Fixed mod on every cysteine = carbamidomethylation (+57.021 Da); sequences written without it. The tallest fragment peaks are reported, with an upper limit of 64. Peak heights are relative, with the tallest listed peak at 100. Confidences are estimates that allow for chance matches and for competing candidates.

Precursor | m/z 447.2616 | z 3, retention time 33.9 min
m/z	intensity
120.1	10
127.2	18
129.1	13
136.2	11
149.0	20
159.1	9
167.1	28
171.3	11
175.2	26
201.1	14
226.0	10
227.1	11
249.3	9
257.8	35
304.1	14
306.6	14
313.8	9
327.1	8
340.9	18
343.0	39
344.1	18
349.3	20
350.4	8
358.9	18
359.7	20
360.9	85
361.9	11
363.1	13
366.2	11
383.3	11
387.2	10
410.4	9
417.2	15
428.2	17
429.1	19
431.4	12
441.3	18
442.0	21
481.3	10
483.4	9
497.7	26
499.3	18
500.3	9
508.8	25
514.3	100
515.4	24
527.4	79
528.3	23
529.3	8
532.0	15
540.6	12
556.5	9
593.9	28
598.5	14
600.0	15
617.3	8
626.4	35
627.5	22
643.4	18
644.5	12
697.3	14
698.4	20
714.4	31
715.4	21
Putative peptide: RVATVVAEPLER
Reliability: 99%
Modifications: none; Monoisotopic mass: 1338.7619 Da; Explained intensity: 32%; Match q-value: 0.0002; Measured neutral mass: 1338.763 Da
Fragment matches:
- y_1, 175.2
- y_2, 304.1
- y_4, 514.3
- y_4(2+), 257.8
- y_5, 643.4
- y_6, 714.4
- b_4, 428.2
- b_5, 527.4
- b_6, 626.4
- b_6(2+), 313.8
- y_4 iso1, 515.4
- b_5 iso1, 528.3

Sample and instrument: Organism(s): Methylorubrum extorquens PA1. Protein cleavage by trypsin. The mass spectrometer used was Orbitrap Fusion, with HCD as the fragmentation method. Fragments were measured at unit resolution, so match them within 0.5 m/z.